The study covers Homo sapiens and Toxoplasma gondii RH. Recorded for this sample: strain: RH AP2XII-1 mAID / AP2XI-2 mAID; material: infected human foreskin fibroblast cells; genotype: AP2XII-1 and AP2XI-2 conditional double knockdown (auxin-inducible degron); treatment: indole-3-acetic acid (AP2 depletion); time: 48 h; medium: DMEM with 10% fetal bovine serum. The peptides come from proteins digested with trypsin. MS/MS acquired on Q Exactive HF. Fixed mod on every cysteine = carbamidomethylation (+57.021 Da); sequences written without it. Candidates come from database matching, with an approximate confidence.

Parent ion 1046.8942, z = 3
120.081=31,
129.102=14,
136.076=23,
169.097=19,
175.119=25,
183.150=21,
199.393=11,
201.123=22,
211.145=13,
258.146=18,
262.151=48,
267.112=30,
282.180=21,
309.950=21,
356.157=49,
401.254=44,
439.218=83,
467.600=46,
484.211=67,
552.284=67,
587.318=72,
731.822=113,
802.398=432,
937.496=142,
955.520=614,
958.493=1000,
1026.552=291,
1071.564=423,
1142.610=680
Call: LPAFPTSVAALAFNPSGNQLAIGVSYLYEK, 90%
Modifications: none
Chemical formula: C147H224N34O42
Precursor error: +5.4 ppm
Protein: Mitotic checkpoint protein BUB3, putative (BN1205_006410, B9PQ50)
Protein positions: 275-304
Species: Toxoplasma gondii
Observed mass: 3137.661 Da
Fragment annotation:
m/z 439.218: y3 +YEK
m/z 802.398: y6 +SYL
m/z 958.493: y8 +GV
m/z 1071.564: y9 +I
m/z 1142.610: y10 +A
m/z 211.145: b2 +LP
m/z 282.180: b3 +A
m/z 955.520: b10
m/z 129.102: y1-H2O
m/z 258.146: y2-H2O
m/z 937.496: b10-H2O
m/z 183.150: a2
m/z 169.097: PA internal
m/z 356.157: NPSG internal
m/z 484.211: PSGNQ internal
m/z 120.081: immonium F
m/z 136.076: immonium Y